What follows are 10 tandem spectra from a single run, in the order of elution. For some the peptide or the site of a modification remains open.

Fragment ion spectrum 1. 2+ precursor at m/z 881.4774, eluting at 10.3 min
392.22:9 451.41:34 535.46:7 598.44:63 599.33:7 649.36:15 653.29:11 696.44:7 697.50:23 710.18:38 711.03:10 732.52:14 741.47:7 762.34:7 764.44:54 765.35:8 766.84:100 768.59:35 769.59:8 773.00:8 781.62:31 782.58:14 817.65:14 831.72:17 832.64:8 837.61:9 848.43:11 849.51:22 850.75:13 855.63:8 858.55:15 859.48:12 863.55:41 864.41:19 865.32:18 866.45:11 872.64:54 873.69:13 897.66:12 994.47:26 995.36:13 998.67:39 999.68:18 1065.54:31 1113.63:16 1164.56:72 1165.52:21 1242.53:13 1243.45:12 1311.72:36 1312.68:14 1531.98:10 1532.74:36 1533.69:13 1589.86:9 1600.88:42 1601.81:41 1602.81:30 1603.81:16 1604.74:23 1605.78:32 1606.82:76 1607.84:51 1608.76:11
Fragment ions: 1164.56 b8 | 598.44 y2 | 764.44 b4 | 872.64 prec-H2O++ | 998.67 y6 | 1311.72 b9 | 768.59 y4 | 451.41 y1 | 1065.54 b7 | 994.47 b6 | 697.50 y3 | 1165.52 b8 13C | 999.68 y6 13C | 1113.63 y7 | 649.36 b3 | 1312.68 b9 13C | 995.36 b6 13C | 897.66 y5 | 848.43 b5-NH3 | 392.22 b1 | 765.35 b4 13C | 769.59 y4 13C | 599.33 y2 13C
Candidate peptides:
1) (tmtpro)-SQEDTEAVFK(tmtpro), probability 99%
Modified residues: a TMTpro tag on the N-terminus and a TMTpro tag on K10
Cleavages seen: 8 of 9
Source protein: U3 small nucleolar RNA-associated protein 6 homolog (UTP6, Q9NYH9)

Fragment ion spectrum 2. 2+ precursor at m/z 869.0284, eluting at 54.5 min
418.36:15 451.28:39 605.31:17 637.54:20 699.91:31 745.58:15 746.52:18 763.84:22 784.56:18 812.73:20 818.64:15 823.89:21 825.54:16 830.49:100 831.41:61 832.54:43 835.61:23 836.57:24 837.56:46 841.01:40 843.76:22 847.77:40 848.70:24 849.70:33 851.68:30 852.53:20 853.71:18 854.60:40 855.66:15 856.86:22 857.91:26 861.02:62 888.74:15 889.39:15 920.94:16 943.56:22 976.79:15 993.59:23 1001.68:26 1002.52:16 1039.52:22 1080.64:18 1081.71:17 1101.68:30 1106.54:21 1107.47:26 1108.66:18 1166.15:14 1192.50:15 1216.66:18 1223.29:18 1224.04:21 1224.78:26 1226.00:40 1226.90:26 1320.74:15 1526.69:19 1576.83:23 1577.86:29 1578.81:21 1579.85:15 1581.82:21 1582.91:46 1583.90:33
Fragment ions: 451.28 y1 | 1107.47 y6 | 1001.68 b6 | 637.54 y2 | 1108.66 y6 13C | 1002.52 b6 13C | 745.58 b4 | 418.36 b1
Candidate peptides:
1) (tmtpro)-ILVDQQVWK(tmtpro), probability 90%
Modified residues: a TMTpro tag on the N-terminus and a TMTpro tag on K9
Cleavages seen: 6 of 8
Source protein: FAST kinase domain-containing protein 2, mitochondrial (FASTKD2, Q9NYY8)

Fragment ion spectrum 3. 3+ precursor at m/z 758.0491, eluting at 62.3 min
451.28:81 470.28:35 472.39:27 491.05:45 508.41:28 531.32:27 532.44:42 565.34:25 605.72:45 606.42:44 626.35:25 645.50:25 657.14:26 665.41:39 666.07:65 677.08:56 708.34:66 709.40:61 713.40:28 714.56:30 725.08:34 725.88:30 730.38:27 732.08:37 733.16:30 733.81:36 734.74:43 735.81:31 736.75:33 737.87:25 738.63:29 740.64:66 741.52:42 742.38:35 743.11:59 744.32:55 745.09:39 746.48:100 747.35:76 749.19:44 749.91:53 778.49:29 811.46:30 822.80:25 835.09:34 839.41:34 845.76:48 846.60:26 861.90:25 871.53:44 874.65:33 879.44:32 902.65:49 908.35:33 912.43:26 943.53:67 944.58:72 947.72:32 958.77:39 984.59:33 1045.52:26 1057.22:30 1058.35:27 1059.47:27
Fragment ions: 943.53 y8 | 871.53 b12++ | 665.41 b9++ | 778.49 b11++ | 531.32 y5 | 472.39 y8++
Candidate peptides:
1) (tmtpro)-QASQNFTFTPEWGADLR, probability 60%

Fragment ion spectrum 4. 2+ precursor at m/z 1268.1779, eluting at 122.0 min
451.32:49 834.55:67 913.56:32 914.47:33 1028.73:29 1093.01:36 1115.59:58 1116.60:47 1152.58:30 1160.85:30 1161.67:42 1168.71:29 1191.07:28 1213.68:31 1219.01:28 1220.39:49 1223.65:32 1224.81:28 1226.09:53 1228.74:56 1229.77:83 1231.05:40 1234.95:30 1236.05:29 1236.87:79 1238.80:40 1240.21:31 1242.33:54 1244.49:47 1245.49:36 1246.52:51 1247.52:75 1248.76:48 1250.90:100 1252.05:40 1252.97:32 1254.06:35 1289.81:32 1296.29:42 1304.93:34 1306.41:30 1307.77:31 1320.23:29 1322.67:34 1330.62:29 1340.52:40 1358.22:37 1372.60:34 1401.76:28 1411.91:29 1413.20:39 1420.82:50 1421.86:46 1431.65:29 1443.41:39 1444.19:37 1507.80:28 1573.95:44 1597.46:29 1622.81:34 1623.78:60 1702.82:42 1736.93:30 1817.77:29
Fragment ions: 834.55 b5 | 1115.59 y7 | 1228.74 y8 | 1420.82 b11 | 451.32 y1 | 1116.60 y7 13C | 1421.86 b11 13C | 1622.81 b13 | 913.56 y5 | 1307.77 b10 | 1028.73 y6 | 1507.80 b12
Candidate peptides:
1) (tmtpro)-LSTIDESGSILSDISFDK(tmtpro), probability 90%
Modified residues: a TMTpro tag on the N-terminus and a TMTpro tag on K18
Cleavages seen: 6 of 17
Source protein: Rac GTPase-activating protein 1 (RACGAP1, Q9H0H5)

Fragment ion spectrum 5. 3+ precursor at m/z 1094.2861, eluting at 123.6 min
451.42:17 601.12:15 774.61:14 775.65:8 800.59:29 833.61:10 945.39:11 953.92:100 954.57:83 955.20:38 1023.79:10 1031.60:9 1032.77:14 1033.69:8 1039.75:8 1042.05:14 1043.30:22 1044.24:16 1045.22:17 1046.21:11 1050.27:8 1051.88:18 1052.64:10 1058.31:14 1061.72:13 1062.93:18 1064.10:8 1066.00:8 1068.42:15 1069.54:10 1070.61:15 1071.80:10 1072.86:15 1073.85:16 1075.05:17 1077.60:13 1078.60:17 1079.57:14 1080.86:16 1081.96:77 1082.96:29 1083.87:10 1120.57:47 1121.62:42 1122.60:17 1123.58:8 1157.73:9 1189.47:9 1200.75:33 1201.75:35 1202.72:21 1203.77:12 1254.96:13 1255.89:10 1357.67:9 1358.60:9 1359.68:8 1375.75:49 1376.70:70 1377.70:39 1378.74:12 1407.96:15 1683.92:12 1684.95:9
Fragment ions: 953.92 y15++ | 1375.75 b10 | 1120.57 b7 | 1121.62 b7 13C | 1200.75 y8 | 451.42 y1 | 1080.86 b18-H2O++ or y18++ | 601.12 y8++ | 1032.77 y17++ | 774.61 y4 | 1023.79 y17-H2O++ | 833.61 b4 | 1189.47 y20++ | 1357.67 b10-H2O | 775.65 y4 13C
Candidate peptides:
1) (tmtpro)-TQLWASEPGTPPLPTSLPSQNPILK(tmtpro), probability 90%
Modified residues: a TMTpro tag on the N-terminus and a TMTpro tag on K25
Cleavages seen: 8 of 24
Source protein: Serrate RNA effector molecule homolog (SRRT, Q9BXP5)

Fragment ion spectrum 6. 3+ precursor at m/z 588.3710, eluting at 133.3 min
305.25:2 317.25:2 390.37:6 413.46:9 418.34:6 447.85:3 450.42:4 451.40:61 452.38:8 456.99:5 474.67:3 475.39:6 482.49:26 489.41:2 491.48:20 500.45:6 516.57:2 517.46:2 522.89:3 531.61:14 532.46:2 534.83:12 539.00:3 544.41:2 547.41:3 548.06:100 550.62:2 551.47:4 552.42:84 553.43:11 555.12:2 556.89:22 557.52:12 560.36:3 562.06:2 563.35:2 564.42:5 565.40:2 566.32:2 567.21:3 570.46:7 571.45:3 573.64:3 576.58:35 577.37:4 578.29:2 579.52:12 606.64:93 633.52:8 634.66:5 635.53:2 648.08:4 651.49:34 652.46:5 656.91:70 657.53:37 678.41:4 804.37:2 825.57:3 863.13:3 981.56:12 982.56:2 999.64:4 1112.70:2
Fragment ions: 548.06 b7-H2O++ | 606.64 b8++ | 552.42 y2 | 656.91 b9++ or y9++ | 451.40 y1 | 651.49 y3 | 556.89 b7++ | 491.48 b6-H2O++ | 981.56 b6-H2O | 553.43 y2 13C | 413.46 b4++ | 633.52 y3-H2O | 500.45 b6++ | 652.46 y3 13C | 456.99 b5++ | 678.41 b3 | 999.64 b6 | 547.41 b2-H2O | 825.57 b4 | 982.56 b6-H2O 13C | 1112.70 b7
Candidate peptides:
1) (tmtpro)-FLLFSSLVTK(tmtpro), probability 99%
Modified residues: a TMTpro tag on the N-terminus and a TMTpro tag on K10
Cleavages seen: 7 of 9

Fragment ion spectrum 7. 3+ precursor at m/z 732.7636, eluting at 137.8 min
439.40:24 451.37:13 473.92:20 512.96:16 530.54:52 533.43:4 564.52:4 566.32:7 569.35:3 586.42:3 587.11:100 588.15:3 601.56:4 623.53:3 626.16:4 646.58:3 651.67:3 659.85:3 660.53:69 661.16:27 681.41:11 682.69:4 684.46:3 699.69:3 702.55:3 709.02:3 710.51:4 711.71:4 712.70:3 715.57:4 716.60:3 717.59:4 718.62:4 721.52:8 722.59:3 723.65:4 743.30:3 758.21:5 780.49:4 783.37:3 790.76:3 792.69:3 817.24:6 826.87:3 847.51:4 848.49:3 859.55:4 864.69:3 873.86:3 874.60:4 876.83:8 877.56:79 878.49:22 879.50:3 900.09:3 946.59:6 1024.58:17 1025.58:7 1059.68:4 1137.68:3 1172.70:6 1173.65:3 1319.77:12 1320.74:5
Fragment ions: 587.11 b9++ | 877.56 y5 | 660.53 b10++ | 530.54 b8++ | 439.40 y5++ | 878.49 y5 13C | 473.92 b7++ | 1024.58 y6 | 512.96 y6++ | 451.37 y1 | 1319.77 b10 | 681.41 y3 | 1025.58 y6 13C | 566.32 y2 | 946.59 b7 | 1172.70 b9 | 1320.74 b10 13C | 780.49 y4 | 1059.68 b8 | 859.55 y5-H2O | 533.43 b2 | 847.51 b6 | 709.02 b11++ | 1173.65 b9 13C | 569.35 y7++ | 1137.68 y7
Candidate peptides:
1) (tmtpro)-DLSLGGVLLFPVDDK(tmtpro), probability 99%
Modified residues: a TMTpro tag on the N-terminus and a TMTpro tag on K15
Cleavages seen: 10 of 14
Source protein: Chromodomain-helicase-DNA-binding protein 1-like (CHD1L, Q86WJ1)

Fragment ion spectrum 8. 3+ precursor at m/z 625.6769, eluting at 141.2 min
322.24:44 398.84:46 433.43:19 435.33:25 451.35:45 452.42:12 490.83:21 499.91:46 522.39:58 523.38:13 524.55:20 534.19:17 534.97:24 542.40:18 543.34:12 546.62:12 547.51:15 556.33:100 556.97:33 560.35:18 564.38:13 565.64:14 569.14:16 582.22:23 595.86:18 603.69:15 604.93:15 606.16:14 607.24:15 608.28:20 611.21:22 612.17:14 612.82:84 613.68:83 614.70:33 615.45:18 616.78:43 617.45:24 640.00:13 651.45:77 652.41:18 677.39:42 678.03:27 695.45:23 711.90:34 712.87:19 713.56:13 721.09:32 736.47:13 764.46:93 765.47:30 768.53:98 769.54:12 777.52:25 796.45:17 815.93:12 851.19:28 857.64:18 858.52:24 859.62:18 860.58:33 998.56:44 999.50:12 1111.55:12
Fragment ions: 556.33 b7++ | 768.53 b11-H2O++ or a4 | 764.46 y6 | 612.82 b8++ | 651.45 y5 | 522.39 y4 | 499.91 b6++ | 998.56 b6 | 322.24 y2 | 677.39 b9++ | 711.90 b10-H2O++ | 721.09 b10++ | 765.47 y6 13C | 851.19 b12++ | 435.33 y3 | 777.52 b11++ | 695.45 b3 | 490.83 b6-H2O++ | 652.41 y5 13C | 796.45 b4 | 547.51 b7-H2O++ | 523.38 y4 13C | 564.38 b2-H2O | 999.50 b6 13C | 1111.55 b7
Candidate peptides:
1) (tmtpro)-YNLTSDIIESIFR, probability 99%
Modified residues: a TMTpro tag on the N-terminus
Cleavages seen: 9 of 12
Source protein: General transcription factor IIH subunit 1 (GTF2H1, P32780)

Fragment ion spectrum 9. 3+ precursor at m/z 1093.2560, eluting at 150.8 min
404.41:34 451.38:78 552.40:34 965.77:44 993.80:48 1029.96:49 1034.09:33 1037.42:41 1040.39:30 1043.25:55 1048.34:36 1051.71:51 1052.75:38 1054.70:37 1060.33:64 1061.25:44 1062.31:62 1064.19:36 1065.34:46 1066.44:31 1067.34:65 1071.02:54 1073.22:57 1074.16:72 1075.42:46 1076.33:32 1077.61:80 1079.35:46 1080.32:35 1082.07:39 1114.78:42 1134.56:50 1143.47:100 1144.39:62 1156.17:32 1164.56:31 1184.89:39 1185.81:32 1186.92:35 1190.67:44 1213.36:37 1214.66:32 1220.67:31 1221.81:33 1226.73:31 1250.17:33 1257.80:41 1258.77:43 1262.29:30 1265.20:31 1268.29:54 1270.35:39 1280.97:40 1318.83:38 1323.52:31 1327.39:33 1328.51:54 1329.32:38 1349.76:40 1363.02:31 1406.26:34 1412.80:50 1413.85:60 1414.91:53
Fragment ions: 1143.47 b21++ | 451.38 y1 | 1328.51 b24++ | 1412.80 b13 | 1029.96 b19++ | 993.80 y6 | 1114.78 b9 | 1349.76 y9 | 552.40 y2 | 404.41 b1 | 1220.67 y8
Candidate peptides:
1) (tmtpro)-VPGGAELSVAAGVAEGQMENILQEATK(tmtpro), probability 90%
Modified residues: a TMTpro tag on the N-terminus and a TMTpro tag on K27
Cleavages seen: 9 of 26
Source protein: Phosphatidylinositol-3,5-bisphosphate 3-phosphatase MTMR3 (MTMR3, Q13615)

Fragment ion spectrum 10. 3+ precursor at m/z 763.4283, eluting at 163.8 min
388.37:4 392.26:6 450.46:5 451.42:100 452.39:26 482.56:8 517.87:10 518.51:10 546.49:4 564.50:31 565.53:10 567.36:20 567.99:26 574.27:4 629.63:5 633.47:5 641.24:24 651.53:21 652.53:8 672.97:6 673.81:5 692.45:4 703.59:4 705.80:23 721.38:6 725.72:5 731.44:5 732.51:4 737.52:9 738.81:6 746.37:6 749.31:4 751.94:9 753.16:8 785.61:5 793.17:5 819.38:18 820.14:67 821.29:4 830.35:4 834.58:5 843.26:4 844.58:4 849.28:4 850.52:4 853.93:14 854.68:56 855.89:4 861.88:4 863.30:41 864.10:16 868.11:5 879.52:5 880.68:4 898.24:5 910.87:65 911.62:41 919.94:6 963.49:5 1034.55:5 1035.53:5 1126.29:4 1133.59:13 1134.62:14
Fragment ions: 451.42 y1 | 910.87 b14-H2O++ | 863.30 b13++ | 564.50 y2 | 452.39 y1 13C | 641.24 b9++ | 705.80 b10++ | 651.53 y3 | 567.36 b8++ | 819.38 b12++ | 853.93 b13-H2O++ | 1133.59 b8 | 565.53 y2 13C | 517.87 b7++ | 482.56 b6++ | 652.53 y3 13C | 721.38 b4 | 963.49 b6 | 633.47 y3-H2O | 879.52 y5 | 1034.55 b7 | 834.58 b5 | 546.49 y2-H2O
Candidate peptides:
1) (tmtpro)-ADMVIEAVFEDLSLK(tmtpro), probability 99%
Modified residues: a TMTpro tag on the N-terminus and a TMTpro tag on K15
Cleavages seen: 10 of 14
Source protein: Trifunctional enzyme subunit alpha, mitochondrial (HADHA, P40939)

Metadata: The origin of the sample is Homo sapiens. HEK293T cells were subjected to Torin1 treatment or withdrawal of single amino acids, and newly synthesized proteins were labelled with azidohomoalanine, enriched on streptavidin and quantified by TMTpro 16plex. The sample: strain: HEK293T; material: cultured cells; extract: AHA-labelled newly synthesized proteins, streptavidin enrichment. Protease for the digest: trypsin. Setup: Orbitrap Fusion Lumos, CID. Low-resolution MS/MS; allow 0.5 m/z on fragment masses.